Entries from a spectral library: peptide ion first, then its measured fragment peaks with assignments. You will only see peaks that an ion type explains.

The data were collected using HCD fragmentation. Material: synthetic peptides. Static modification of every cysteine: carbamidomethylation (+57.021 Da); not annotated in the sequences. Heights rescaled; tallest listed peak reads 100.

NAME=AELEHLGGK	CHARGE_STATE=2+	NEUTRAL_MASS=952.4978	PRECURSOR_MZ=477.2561
    '110.071': 27 <imm. H>
    '129.102': 17 <y1-18>
    '130.086': 9 <y1-17>
    '147.113': 12 <y1>
    '173.092': 100 <a2>
    '186.124': 5 <y2-18>
    '187.108': 2 <y2-17>
    '201.087': 67 <b2>
    '204.134': 15 <y2>
    '215.139': 19 <internal-EL-28>
    '223.155': 14 <internal-HL-28>
    '225.122': 3 <internal-EL-18>
    '239.114': 1 <internal-EH-28>
    '243.133': 7 <internal-EL>
    '249.098': 14 <internal-EH-18>
    '251.150': 28 <internal-HL>
    '256.153': 9 <y5^2+>
    '261.156': 48 <y3>
    '267.109': 23 <internal-EH>
    '308.172': 4 <internal-HLG>
    '311.669': 5 <y6-18^2+>
    '314.171': 4 <b3>
    '320.675': 3 <y6^2+>
    '356.230': 2 <y4-18>
    '362.182': 13 <internal-LEH-18>
    '365.193': 5 <internal-HLGG>
    '374.240': 60 <y4>
    '377.216': 10 <y7^2+>
    '380.193': 76 <internal-LEH>
    '432.732': 19 <y8-18^2+>
    '437.214': 4 <internal-EHLG>
    '441.737': 2 <y8^2+>
    '509.235': 6 <internal-ELEH>
    '511.299': 53 <y5>
    '552.278': 6 <a5>
    '580.270': 6 <b5>
    '622.329': 19 <y6-18>
    '640.341': 32 <y6>
    '665.364': 1 <a6>
    '693.356': 2 <b6>
    '735.414': 4 <y7-18>
    '753.425': 34 <y7>
    '864.458': 3 <y8-18>
    '882.470': 4 <y8>
Assignment confidence: 99%

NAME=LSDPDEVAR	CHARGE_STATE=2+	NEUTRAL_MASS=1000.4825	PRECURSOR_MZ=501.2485
    '158.092': 2 <y1-17>
    '173.128': 15 <a2>
    '175.119': 11 <y1>
    '183.113': 7 <b2-18>
    '185.092': 5 <internal-DP-28>
    '201.123': 7 <b2>
    '203.066': 1 <internal-SD>
    '213.087': 6 <internal-DP>
    '229.130': 2 <y2-17>
    '245.076': 1 <internal-DE>
    '246.155': 6 <y2>
    '298.139': 5 <b3-18>
    '316.151': 1 <b3>
    '328.114': 2 <internal-DPD>
    '328.196': 1 <y3-17>
    '334.672': 2 <y6-18^2+>
    '342.129': 7 <internal-PDE>
    '343.677': 17 <y6^2+>
    '345.224': 10 <y3>
    '441.197': 4 <internal-PDEV>
    '456.255': 2 <y4-18>
    '457.155': 2 <internal-DPDE>
    '474.267': 29 <y4>
    '572.265': 2 <y5-17>
    '589.294': 21 <y5>
    '669.322': 4 <y6-17>
    '686.346': 100 <y6>
    '784.349': 1 <y7-17>
    '801.373': 11 <y7>
    '870.393': 1 <y8-18>
    '888.405': 16 <y8>
Assignment confidence: 99%

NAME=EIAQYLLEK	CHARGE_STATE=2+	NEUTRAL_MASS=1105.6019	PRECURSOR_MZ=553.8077
    '129.102': 5 <y1-18>
    '130.087': 5 <y1-17>
    '136.076': 1 <imm. Y>
    '147.113': 14 <y1>
    '157.134': 1 <internal-IA-28>
    '185.129': 1 <internal-IA>
    '199.181': 1 <internal-LL-28>
    '200.103': 26 <internal-AQ>
    '215.139': 100 <a2>
    '225.124': 10 <b2-18>
    '227.176': 2 <internal-LL>
    '243.134': 18 <b2>
    '249.160': 3 <internal-YL-28>
    '258.145': 14 <y2-18>
    '264.134': 1 <internal-QY-28>
    '276.156': 20 <y2>
    '277.155': 10 <internal-YL>
    '292.129': 3 <internal-QY>
    '296.161': 14 <b3-18>
    '313.187': 11 <internal-IAQ>
    '314.173': 1 <b3>
    '356.219': 2 <internal-LLE>
    '363.167': 15 <internal-AQY>
    '389.240': 32 <y3>
    '397.227': 2 <y6^2+>
    '405.214': 5 <internal-QYL>
    '424.222': 16 <b4-18>
    '432.746': 2 <y7^2+>
    '476.251': 11 <internal-IAQY>
    '502.325': 23 <y4>
    '518.298': 1 <internal-QYLL>
    '519.282': 4 <internal-YLLE>
    '587.282': 9 <b5-18>
    '605.292': 2 <b5>
    '665.387': 51 <y5>
    '700.365': 1 <b6-18>
    '718.377': 3 <b6>
    '775.435': 3 <y6-18>
    '776.420': 21 <y6-17>
    '793.446': 16 <y6>
    '847.460': 3 <y7-17>
    '864.484': 55 <y7>
    '977.565': 1 <y8>
Assignment confidence: 99%

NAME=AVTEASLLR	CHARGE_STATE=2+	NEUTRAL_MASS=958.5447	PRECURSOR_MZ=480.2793
    '143.118': 63 <a2>
    '171.113': 36 <b2>
    '175.119': 5 <y1>
    '201.124': 2 <internal-VT>
    '203.103': 12 <internal-TE-28>
    '213.087': 3 <internal-TE-18>
    '231.098': 21 <internal-TE>
    '254.150': 4 <b3-18>
    '272.163': 6 <b3>
    '288.203': 4 <y2>
    '302.135': 5 <internal-TEA>
    '383.193': 4 <b4-18>
    '386.222': 8 <y7-18^2+>
    '395.227': 18 <y7^2+>
    '401.204': 2 <b4>
    '401.287': 4 <y3>
    '435.754': 10 <y8-18^2+>
    '454.229': 2 <b5-18>
    '471.274': 27 <p-18^2+>
    '488.319': 22 <y4>
    '559.356': 61 <y5>
    '670.389': 2 <y6-18>
    '688.399': 28 <y6>
    '771.436': 3 <y7-18>
    '789.446': 100 <y7>
Assignment confidence: 99%